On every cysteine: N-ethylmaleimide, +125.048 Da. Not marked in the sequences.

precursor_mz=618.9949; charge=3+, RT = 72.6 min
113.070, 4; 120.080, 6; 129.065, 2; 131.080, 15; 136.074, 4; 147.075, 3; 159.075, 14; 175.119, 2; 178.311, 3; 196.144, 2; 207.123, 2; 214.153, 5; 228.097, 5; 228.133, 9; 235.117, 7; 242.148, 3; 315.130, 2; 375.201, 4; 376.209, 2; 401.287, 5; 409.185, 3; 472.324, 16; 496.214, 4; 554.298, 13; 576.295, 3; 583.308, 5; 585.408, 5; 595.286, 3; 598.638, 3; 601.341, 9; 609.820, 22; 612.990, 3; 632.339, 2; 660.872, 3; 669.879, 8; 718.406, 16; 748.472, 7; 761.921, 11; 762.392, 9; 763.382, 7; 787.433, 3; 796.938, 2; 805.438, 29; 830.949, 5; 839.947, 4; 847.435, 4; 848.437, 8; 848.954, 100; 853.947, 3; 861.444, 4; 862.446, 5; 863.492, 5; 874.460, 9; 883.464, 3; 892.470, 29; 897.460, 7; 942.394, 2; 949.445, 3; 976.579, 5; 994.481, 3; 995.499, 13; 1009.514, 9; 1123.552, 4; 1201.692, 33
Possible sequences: {"ASSSSPHPQLDYLALLR": "99%"}
Mods: none
Error: -0.4 ppm
Explained intensity: 63%
Bond coverage: 14 of 16
Measured neutral mass: 1853.963 Da
Order taken from the database: P8-Q9
Marked peaks:
113.070, 4 = ?; 120.080, 6 = ?; 129.065, 2 = ?; 131.080, 15 = a2; 136.074, 4 = immonium Y; 147.075, 3 = ?; 159.075, 14 = b2; 175.119, 2 = y1; 178.311, 3 = ?; 196.144, 2 = ?; 207.123, 2 = internal PH-28; 214.153, 5 = internal QL-28; 228.097, 5 = b3-18; 228.133, 9 = ?; 235.117, 7 = internal PH; 242.148, 3 = internal QL; 315.130, 2 = b4-18; 375.201, 4 = ?; 376.209, 2 = ?; 401.287, 5 = y3; 409.185, 3 = internal SSPH; 472.324, 16 = y4; 496.214, 4 = ?; 554.298, 13 = ?; 576.295, 3 = ?; 583.308, 5 = ?; 585.408, 5 = y5; 595.286, 3 = ?; 598.638, 3 = ?; 601.341, 9 = ?; 609.820, 22 = ?; 612.990, 3 = precursor-18(3+); 632.339, 2 = ?; 660.872, 3 = y11-18(2+); 669.879, 8 = y11(2+); 718.406, 16 = y12(2+); 748.472, 7 = y6; 761.921, 11 = y13(2+); 762.392, 9 = ?; 763.382, 7 = ?; 787.433, 3 = ?; 796.938, 2 = ?; 805.438, 29 = y14(2+); 830.949, 5 = ?; 839.947, 4 = y15-18(2+); 847.435, 4 = ?; 848.437, 8 = ?; 848.954, 100 = y15(2+); 853.947, 3 = ?; 861.444, 4 = ?; 862.446, 5 = ?; 863.492, 5 = y7; 874.460, 9 = ?; 883.464, 3 = y16-18(2+); 892.470, 29 = y16(2+); 897.460, 7 = ?; 942.394, 2 = ?; 949.445, 3 = ?; 976.579, 5 = y8; 994.481, 3 = ?; 995.499, 13 = ?; 1009.514, 9 = ?; 1123.552, 4 = ?; 1201.692, 33 = y10

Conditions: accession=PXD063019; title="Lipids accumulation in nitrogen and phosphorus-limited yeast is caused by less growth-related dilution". Species in the dataset: Yarrowia lipolytica and Rhodotorula toruloides. Sample conditions: strain: IFO0880; material: cells; method: label-free data-dependent acquisition, Orbitrap Fusion Lumos. Protein digestion was performed with trypsin. Frag. method: HCD.